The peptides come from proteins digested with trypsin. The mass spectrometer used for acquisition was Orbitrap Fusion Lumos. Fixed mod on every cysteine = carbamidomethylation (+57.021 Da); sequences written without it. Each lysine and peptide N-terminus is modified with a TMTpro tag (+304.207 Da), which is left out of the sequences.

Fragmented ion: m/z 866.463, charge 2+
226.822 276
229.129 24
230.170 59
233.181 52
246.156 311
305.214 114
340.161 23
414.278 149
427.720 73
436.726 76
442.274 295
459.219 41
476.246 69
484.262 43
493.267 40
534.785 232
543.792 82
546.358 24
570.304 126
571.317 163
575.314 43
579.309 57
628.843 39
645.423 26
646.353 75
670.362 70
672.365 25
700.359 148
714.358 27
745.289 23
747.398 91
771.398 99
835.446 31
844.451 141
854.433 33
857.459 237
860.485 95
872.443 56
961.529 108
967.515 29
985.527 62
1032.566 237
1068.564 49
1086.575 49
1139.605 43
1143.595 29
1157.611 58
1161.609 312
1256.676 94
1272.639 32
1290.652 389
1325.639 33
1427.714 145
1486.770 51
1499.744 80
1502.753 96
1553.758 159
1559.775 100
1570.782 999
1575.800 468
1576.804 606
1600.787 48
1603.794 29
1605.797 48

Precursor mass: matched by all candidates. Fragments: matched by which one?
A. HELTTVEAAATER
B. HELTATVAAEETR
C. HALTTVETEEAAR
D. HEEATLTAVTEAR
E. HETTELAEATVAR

D = HEEATLTAVTEAR.

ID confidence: 99%
Peaks accounted for:
* 229.13 = y2-NH3
* 246.16 = y2
* 305.21 = cleaved tag
* 414.28 = a1
* 442.27 = b1
* 459.22 = y4-NH3
* 476.25 = y4
* 484.26 = b6-H2O 2+
* 493.27 = b6 2+
* 534.79 = b7-H2O 2+
* 543.79 = b7 2+
* 570.30 = b8-H2O 2+
* 571.32 = b2
* 575.31 = y5
* 579.31 = b8 2+
* 628.84 = b9 2+
* 646.35 = y6
* 670.36 = b10-H2O 2+
* 672.37 = a3
* 700.36 = b3
* 747.40 = y7
* 771.40 = b4
* 844.45 = a5
* 854.43 = b5-H2O
* 857.46 = precursor-H2O 2+
* 860.49 = y8
* 872.44 = b5
* 961.53 = y9
* 967.52 = b6-H2O
* 985.53 = b6
* 1032.57 = y10
* 1068.56 = b7-H2O
* 1086.58 = b7
* 1139.61 = b8-H2O
* 1143.60 = y11-H2O
* 1157.61 = b8
* 1161.61 = y11
* 1256.68 = b9
* 1272.64 = y12-H2O
* 1290.65 = y12
* 1486.77 = b11